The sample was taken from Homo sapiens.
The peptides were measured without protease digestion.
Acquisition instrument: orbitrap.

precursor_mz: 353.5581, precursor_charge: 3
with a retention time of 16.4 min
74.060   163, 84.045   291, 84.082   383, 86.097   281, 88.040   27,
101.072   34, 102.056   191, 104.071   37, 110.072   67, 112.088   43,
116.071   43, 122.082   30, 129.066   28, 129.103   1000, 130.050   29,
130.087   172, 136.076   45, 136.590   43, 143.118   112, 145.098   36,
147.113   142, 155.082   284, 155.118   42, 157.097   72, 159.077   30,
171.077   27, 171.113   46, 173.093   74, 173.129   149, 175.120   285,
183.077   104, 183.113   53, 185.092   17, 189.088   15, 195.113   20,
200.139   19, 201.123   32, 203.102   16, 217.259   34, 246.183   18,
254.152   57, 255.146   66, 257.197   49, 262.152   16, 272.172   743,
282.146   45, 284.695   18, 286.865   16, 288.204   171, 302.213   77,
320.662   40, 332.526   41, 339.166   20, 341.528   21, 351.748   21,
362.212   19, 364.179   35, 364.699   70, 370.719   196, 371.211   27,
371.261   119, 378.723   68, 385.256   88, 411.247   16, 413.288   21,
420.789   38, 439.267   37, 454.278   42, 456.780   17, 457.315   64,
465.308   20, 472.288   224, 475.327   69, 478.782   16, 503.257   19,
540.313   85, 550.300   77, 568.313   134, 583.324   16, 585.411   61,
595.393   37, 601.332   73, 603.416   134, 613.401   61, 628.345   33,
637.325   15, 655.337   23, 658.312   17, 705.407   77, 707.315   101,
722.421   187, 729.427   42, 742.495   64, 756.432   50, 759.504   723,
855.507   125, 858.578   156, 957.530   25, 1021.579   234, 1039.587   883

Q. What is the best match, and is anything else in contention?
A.
#1 EAVGVKKTVK | 99%

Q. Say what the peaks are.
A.
- y1-H2O, 129.103
- y7, 759.504
- immonium K-NH3, 84.082
- immonium E-H2O, 84.045
- a1, 102.056
- y1-NH3, 130.087
- y1++, 74.060
- y8, 858.578
- y1, 147.113
- y5, 603.416
- b2-H2O, 183.077
- y5++, 302.213
- a2, 173.093
- y4, 475.327
- y4-H2O, 457.315
- y5-H2O, 585.411
- b3-H2O, 282.146
- y8-H2O++, 420.789
- int(GVKK), 413.288
- y6++, 351.748
- b4-H2O, 339.166
- y9++, 465.308
- y2, 246.183
- b9++, 456.780
- y8+++, 286.865
Probably co-isolated: EAKKESLPR [z=3] - y1 175.120, y2 272.172, y3 385.256, y4 472.288, y5 601.332, y6 729.427